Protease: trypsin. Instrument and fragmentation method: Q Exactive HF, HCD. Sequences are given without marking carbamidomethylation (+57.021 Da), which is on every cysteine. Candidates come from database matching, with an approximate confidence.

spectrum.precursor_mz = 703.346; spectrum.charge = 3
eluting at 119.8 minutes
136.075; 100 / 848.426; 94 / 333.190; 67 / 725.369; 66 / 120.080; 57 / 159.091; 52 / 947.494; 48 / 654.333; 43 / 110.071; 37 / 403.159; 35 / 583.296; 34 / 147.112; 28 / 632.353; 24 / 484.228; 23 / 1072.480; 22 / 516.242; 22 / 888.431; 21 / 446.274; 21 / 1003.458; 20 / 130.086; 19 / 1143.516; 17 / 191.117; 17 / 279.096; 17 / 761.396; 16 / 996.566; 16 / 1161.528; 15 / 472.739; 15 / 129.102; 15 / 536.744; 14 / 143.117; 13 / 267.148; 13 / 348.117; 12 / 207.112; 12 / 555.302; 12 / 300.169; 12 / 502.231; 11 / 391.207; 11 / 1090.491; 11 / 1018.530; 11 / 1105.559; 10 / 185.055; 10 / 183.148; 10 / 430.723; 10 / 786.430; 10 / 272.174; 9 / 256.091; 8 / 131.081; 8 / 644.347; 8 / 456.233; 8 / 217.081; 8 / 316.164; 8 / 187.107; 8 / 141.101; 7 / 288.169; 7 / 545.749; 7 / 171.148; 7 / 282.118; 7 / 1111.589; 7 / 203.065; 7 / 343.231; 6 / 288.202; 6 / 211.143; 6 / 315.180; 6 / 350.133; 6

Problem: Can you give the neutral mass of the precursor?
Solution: From (m/z − 1.00728) × 3 we get 2107.016 Da.

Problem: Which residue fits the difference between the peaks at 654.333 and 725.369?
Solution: The step is 71.036; alanine (A) has residue mass 71.037 and matches it.

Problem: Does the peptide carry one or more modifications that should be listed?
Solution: No, nothing to report.

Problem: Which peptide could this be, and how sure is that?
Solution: AFQHVAAYDSAVSEWLWK
ID confidence: 99%
Runners-up: none close

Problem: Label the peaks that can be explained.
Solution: 147.112 y1, 333.190 y2, 446.274 y3, 632.353 y4, 761.396 y5, 848.426 y6, 947.494 y7, 1018.530 y8, 1105.559 y9, 484.228 b4, 583.296 b5, 654.333 b6, 725.369 b7, 888.431 b8, 1003.458 b9, 502.231 b9^2, 1090.491 b10, 545.749 b10^2, 1161.528 b11, 129.102 y1-H2O, 130.086 y1-NH3, 315.180 y2-H2O, 316.164 y2-NH3, 1072.480 b10-H2O, 536.744 b10-H2O^2, 1143.516 b11-H2O, 191.117 a2, 456.233 a4, 555.302 a5, 185.055 int(DS-H2O), 187.107 int(VS), 203.065 int(DS), 217.081 int(SE), 272.174 int(WL-CO), 279.096 int(YD), 300.169 int(WL), 350.133 int(AYD), 403.159 int(SEW), 516.242 int(SEWL), 110.071 H immonium, 120.080 F immonium, 136.075 Y immonium, 159.091 W immonium

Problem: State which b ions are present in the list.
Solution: b4, b5, b6, b7, b8, b9, b10 and b11.

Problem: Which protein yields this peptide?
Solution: (thale cress) hypothetical protein (AT9943_LOCUS8524, A0A7G2EHA6, Arabidopsis thaliana), residues 244 to 261; the same sequence is also encoded elsewhere (other genes: 3).

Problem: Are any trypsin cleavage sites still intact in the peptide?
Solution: Zero.